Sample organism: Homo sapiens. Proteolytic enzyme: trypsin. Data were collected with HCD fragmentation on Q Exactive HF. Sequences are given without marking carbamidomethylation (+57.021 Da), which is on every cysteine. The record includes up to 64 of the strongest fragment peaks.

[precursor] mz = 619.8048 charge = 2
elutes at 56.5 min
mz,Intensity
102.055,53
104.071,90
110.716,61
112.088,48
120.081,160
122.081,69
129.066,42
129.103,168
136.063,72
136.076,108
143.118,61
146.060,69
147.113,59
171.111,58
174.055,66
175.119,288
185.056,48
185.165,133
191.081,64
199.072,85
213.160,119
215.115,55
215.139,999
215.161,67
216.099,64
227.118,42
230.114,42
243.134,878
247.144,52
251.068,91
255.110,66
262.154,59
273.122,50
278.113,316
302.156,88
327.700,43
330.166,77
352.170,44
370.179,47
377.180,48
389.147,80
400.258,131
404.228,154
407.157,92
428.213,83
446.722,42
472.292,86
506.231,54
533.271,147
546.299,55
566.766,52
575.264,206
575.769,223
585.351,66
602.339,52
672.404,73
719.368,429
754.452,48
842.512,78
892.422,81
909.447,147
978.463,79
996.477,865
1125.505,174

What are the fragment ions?
175.12	y1 +R
404.23	y3 +TQ
533.27	y4 +E
719.37	y6 +VS
909.45	y7 +W[Trp->Kynurenin]
996.48	y8 +S
243.13	b2 +IE
330.17	b3 +S
892.42	y7-NH3
978.46	y8-H2O
215.14	a2
230.11	int TQ
278.11	int SW[Trp->Kynurenin]
377.18	int SW[Trp->Kynurenin]V
389.15	int ESW[Trp->Kynurenin]-H2O
407.16	int ESW[Trp->Kynurenin]
102.06	imm E
112.09	imm R-NH3

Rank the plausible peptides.
IESW[Trp->Kynurenin]VSETQR
Estimated confidence: 90%

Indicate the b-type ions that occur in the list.
b2 and b3.

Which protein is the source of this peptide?
Selenocysteine insertion sequence-binding protein 2-like (SECISBP2L, Q93073), residues 1017 to 1026.

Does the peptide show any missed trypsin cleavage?
There are none.